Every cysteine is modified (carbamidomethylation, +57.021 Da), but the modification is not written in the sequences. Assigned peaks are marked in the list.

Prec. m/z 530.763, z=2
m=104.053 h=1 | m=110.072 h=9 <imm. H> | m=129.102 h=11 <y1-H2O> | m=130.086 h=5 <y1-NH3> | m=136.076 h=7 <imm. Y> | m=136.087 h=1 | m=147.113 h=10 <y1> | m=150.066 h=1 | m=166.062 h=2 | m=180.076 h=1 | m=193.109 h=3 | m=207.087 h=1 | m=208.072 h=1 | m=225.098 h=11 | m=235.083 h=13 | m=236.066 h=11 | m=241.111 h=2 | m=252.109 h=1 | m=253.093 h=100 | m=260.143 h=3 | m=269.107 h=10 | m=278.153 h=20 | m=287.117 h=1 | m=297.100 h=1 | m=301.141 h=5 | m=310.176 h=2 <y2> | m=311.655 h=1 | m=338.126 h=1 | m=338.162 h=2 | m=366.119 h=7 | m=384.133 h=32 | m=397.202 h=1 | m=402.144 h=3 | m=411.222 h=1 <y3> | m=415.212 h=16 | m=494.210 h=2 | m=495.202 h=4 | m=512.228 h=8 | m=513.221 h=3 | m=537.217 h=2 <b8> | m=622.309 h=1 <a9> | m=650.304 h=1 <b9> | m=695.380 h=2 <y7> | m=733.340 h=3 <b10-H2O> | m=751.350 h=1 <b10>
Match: GGGGHGGGITYK (good, 90%)
Modifications: none | Chemical formula: C45H69N15O15 | Theoretical neutral mass: 1059.5098 Da | Bond coverage: 5 of 11 | Measured neutral mass: 1059.511 Da

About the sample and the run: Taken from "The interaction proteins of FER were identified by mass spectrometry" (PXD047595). The sample originates from Arabidopsis thaliana. Experimental condition: genotype: FER-GFP transgenic; treatment: FER-GFP pull-down. Digestion of the proteins employed trypsin. Fragmentation by HCD; spectra measured on Q Exactive Plus.